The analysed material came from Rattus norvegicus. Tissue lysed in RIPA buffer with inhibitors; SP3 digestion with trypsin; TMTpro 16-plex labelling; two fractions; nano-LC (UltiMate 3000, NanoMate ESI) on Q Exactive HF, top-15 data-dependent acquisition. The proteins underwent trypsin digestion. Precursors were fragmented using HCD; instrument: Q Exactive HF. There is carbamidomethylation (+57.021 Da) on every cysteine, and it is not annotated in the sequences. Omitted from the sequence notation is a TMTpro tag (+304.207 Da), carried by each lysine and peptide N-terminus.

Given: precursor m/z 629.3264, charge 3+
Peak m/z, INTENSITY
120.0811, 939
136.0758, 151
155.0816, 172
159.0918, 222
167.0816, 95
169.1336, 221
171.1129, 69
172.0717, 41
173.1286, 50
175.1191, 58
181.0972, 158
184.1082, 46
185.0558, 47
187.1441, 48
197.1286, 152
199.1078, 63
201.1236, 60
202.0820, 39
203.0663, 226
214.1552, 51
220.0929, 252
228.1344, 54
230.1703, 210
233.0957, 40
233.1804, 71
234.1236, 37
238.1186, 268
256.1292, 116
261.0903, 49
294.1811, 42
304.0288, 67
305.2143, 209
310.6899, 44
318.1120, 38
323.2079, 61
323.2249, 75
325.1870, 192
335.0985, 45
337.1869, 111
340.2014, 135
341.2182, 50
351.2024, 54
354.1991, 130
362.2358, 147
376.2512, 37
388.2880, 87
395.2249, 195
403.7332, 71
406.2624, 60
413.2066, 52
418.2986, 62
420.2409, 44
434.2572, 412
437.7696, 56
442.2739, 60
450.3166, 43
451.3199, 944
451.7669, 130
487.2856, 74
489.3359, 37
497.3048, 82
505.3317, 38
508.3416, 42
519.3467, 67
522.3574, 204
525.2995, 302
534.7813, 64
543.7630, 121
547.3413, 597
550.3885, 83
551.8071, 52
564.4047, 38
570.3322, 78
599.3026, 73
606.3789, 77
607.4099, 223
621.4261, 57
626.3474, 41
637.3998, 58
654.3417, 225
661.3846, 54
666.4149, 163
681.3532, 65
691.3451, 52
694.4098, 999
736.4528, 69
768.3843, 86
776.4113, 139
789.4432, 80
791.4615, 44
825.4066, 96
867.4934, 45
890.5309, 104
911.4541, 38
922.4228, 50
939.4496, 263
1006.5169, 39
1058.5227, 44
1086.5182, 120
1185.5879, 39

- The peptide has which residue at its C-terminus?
  The residue is asparagine (N).

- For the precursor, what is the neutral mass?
  By the relation M = (m/z − 1.00728) × 3, M is 1884.957 Da.

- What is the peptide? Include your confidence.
  GYENGNFVGPTIISN, 0.99

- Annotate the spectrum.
  imm F at 120.0811 | imm Y at 136.0758 | y2-18 at 202.0820 | y2-17 at 203.0663 | y2 at 220.0929 | internal GPT-18 at 238.1186 | internal GPT at 256.1292 | intact tag at 305.2143 | b1 at 362.2358 | a2 at 497.3048 | b2 at 525.2995 | a3 at 626.3474 | b3 at 654.3417 | b4 at 768.3843 | b5 at 825.4066 | a6 at 911.4541 | b6-17 at 922.4228 | b6 at 939.4496 | a7 at 1058.5227 | b7 at 1086.5182 | b8 at 1185.5879